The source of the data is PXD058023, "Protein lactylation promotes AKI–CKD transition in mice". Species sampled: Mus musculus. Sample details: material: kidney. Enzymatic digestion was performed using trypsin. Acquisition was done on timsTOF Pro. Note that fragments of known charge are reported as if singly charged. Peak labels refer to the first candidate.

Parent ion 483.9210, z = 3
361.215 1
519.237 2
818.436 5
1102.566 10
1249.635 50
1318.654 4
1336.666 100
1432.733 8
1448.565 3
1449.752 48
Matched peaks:
1336.666  y(10)
1249.635  y(9)
1449.752  precursor
1102.566  y(8)
818.436  y(6)
1318.654  y(10)-18
519.237  internal SFFH
ID: ISFFHNEK[+86.0368]SVR
Match confidence: 0.85
Elemental formula: C66H100N18O19; Calculated mass: 1448.7412 Da; Intensity explained: 95%; Backbone bonds with an ion: 4 of 10; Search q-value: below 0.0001; Measured neutral mass: 1448.741 Da; Order not shown by the fragments: F4-H5, N6-R11